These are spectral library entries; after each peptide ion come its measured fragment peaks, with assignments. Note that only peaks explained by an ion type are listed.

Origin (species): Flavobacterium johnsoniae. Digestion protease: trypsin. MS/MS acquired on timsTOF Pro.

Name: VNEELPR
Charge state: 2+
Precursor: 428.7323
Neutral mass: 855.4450
# m/z, RA, assignment
272.172, 146, y2
326.132, 32, b3-NH3
343.163, 29, b3
373.134, 47, internal-NEE
385.257, 319, y3
514.297, 370, y4
625.326, 70, y5-H2O
643.342, 744, y5
740.360, 424, y6-NH3
757.379, 1000, y6
$$$$
Assignment confidence: 99%

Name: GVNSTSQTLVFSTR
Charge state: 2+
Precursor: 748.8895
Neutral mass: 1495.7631
# m/z, RA, assignment
340.160, 69, b4-H2O
358.171, 67, b4
363.200, 185, y3
431.225, 85, a5
441.210, 225, b5-H2O
459.223, 101, b5
510.268, 1000, y4
528.242, 101, b6-H2O
609.337, 578, y5
656.299, 68, b7-H2O
661.843, 87, y12-H2O²⁺
674.322, 133, b7
722.424, 399, y6
775.359, 109, b8
805.458, 57, y7-H2O
823.462, 752, y7
870.429, 129, b9-H2O
888.430, 151, b9
951.524, 518, y8
970.503, 84, b10-NH3
987.518, 56, b10
1021.547, 64, y9-NH3
1038.557, 989, y9
1117.570, 89, b11-NH3
1134.585, 71, b11
1139.601, 462, y10
1208.639, 142, y11-H2O
1209.615, 53, y11-NH3
1226.637, 189, y11
1323.669, 185, y12-NH3
1340.674, 563, y12
$$$$
Assignment confidence: 99%

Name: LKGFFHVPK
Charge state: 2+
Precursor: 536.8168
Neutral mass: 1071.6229
# m/z, RA, assignment
244.166, 235, y2
343.236, 96, y3
384.202, 39, internal-FHV
387.721, 38, y6²⁺
416.231, 36, y7²⁺
489.227, 555, internal-GFFH
531.270, 92, internal-FFHV
627.367, 59, y5
712.401, 53, b6-H2O
730.402, 140, b6
801.481, 233, a7
829.477, 350, b7
831.450, 1000, y7
959.541, 395, y8
1072.630, 679, prec
$$$$
Assignment confidence: 99%